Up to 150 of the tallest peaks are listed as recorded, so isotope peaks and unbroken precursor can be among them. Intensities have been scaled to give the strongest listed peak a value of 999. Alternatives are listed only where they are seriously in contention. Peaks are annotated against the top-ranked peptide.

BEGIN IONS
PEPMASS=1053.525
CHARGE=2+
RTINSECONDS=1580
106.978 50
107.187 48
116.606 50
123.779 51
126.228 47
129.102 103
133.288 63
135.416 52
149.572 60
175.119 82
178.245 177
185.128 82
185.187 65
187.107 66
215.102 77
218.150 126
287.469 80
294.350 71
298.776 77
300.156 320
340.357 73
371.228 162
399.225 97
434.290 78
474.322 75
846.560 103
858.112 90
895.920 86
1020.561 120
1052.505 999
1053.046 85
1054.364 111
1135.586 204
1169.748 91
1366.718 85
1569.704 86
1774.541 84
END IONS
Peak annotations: 218.150: y2 +AK | 1020.561: y9 | 1135.586: y10 +D | 185.128: b2 +LA | 300.156: b3 +D | 399.225: b4 +V | 129.102: y1-H2O | 371.228: a4
Putative peptide: LADVADEEKDRASQNFVAK (highly likely, 90%)
Mods: none
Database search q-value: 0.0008
Residues whose order the peaks leave open: L1-A2, A5-K9, R11-V17, A18-K19

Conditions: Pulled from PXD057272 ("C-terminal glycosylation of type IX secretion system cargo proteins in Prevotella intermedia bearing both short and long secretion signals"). The sample under study is from Prevotella intermedia ATCC 25611 = DSM 20706. Peptides were produced with trypsin as the protease. Instrument | Orbitrap Fusion Lumos.